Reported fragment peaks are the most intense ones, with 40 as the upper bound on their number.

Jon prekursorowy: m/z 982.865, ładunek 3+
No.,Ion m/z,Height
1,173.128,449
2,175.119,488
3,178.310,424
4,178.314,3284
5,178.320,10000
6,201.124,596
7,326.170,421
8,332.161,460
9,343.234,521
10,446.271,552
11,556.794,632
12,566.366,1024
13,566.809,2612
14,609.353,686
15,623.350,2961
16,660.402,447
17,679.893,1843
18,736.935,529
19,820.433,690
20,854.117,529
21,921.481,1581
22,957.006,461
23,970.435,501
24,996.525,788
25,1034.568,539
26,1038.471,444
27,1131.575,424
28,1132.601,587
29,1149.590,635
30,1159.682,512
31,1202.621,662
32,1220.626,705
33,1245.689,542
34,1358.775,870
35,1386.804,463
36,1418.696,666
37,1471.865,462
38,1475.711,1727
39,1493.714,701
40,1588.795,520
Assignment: LSLHRPALEDLLLGSEAN[Ammonia-loss]LTC[Carbamidomethyl]TLTGLR 75%; something else 25%
Ions assigned:
a2 173.128
y1 175.119
b2 201.124
y4 446.271
b10^2 566.809
b11^2 623.350
y6 660.402
b12^2 679.893
y7 820.433
y8 921.481
b18^2 957.006
y9 1034.568
y10 1131.575
b10 1132.601
y11 1202.621
b11 1245.689
b12 1358.775
y13 1418.696
b13 1471.865
y14 1475.711
y15 1588.795

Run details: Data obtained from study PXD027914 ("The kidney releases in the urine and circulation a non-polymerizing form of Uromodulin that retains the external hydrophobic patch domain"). Organism: Homo sapiens. Enzymatic digestion was performed using trypsin. Fragmentation: HCD.